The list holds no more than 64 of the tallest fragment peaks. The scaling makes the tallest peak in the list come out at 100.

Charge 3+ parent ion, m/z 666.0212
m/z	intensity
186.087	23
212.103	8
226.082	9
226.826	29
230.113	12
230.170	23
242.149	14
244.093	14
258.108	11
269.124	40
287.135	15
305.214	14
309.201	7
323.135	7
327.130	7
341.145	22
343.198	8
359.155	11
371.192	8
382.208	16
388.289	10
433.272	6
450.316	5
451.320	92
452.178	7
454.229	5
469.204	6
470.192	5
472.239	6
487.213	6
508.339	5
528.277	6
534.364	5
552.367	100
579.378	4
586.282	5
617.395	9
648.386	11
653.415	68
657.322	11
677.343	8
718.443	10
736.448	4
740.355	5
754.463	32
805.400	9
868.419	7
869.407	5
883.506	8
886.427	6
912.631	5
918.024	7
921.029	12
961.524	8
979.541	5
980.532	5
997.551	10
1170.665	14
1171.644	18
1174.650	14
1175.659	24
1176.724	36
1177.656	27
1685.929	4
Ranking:
  NATLQETQINETTTK(+304.21) (0.99)
PTMs: a TMTpro tag on K15 | Elemental formula: C77[13C]7H143N21[15N]2O32 | Theoretical neutral mass: 1995.0445 Da | Precursor error: -1.4 ppm | Bond coverage: 11 of 14 | Protein's organism: Bdellovibrio bacteriovorus
What each peak is:
451.320  y1
552.367  y2
653.415  y3
754.463  y4
883.506  y5
997.551  y6
186.087  b2
287.135  b3
528.277  b5
657.322  b6
886.427  b8
736.448  y4-H2O
979.541  y6-H2O
269.124  b3-H2O
382.208  b4-H2O
740.355  b7-H2O
868.419  b8-H2O
869.407  b8-NH3
212.103  internal-TQ-H2O
226.082  internal-NE-H2O
230.113  internal-TQ
242.149  internal-LQ
244.093  internal-NE
258.108  internal-QE
341.145  internal-QET-H2O
343.198  internal-TLQ
359.155  internal-QET
371.192  internal-LQE
472.239  internal-TLQE
487.213  internal-QETQ
305.214  intact tag

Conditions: Digest: trypsin. Analysis was carried out on Orbitrap Fusion Lumos.